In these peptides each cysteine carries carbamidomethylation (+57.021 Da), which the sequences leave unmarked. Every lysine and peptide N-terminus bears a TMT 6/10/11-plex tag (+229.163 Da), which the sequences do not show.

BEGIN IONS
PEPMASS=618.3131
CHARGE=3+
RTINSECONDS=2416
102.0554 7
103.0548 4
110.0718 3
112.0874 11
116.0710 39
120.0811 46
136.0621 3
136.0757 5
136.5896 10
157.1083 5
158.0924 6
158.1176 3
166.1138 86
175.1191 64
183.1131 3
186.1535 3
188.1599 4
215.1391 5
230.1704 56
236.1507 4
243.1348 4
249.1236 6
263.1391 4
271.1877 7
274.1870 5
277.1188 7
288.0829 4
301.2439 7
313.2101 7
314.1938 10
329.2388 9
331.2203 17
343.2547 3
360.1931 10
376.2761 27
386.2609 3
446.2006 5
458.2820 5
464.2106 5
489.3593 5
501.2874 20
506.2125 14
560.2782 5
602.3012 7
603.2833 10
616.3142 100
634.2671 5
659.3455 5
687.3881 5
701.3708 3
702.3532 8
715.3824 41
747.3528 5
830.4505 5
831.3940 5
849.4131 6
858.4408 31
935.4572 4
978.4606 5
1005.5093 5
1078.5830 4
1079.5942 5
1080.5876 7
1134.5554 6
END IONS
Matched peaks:
- y1 +R, 175.1191
- y2 +R, 331.2203
- y2²⁺, 166.1138
- y6²⁺, 360.1931
- b1 +V, 329.2388
- b2 +G, 386.2609
- b3 +D, 501.2874
- b4 +D, 616.3142
- b5 +V, 715.3824
- b6 +E[Methyl], 858.4408
- b7 +F, 1005.5093
- b8 +E, 1134.5554
- y1-H2O, 157.1083
- y1-NH3, 158.0924
- y2-H2O, 313.2101
- y2-NH3, 314.1938
- y5-H2O, 602.3012
- y5-NH3, 603.2833
- y6-H2O, 701.3708
- y6-NH3, 702.3532
- y7-NH3, 831.3940
- y8-NH3, 978.4606
- a1, 301.2439
- a5, 687.3881
- a6, 830.4505
- VE[Methyl]-CO internal, 215.1391
- VE[Methyl] internal, 243.1348
- FE-CO internal, 249.1236
- FE internal, 277.1188
- GDD internal, 288.0829
- SSDR internal, 446.2006
- E immonium, 102.0554
- R-NH3 immonium, 112.0874
- F immonium, 120.0811
- intact tag, 230.1704
Matches:
1) VGDDVE[Methyl]FEVSSDRR	90%
Modifications: methylation on E6
Formula: C75[13C]4H126N21[15N]O29
Mass error: +0.5 ppm
Intensity explained: 76%
Bonds covered: 10 of 13
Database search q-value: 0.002
Source protein: Cold shock domain-containing protein E1 (Csde1, Q91W50)
Organism: Mus musculus
Neutral mass: 1851.917 Da
Order not shown by the fragments: V9-D12

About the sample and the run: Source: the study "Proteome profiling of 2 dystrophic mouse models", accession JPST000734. Sample source (organism): Mus musculus. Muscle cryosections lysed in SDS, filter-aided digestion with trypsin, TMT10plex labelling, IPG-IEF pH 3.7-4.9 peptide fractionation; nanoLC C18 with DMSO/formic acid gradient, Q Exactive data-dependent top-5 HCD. Sample conditions: strain: C57BL/6 background; material: tibialis anterior muscle; health: mixed: healthy and Duchenne muscular dystrophy models; time: 16 weeks of age; multiplexed genotypes: wild type, mdx, mdx52 (3 mice each); fraction: IEF fraction 26. The protease here was trypsin. Instrument: Q Exactive, HCD.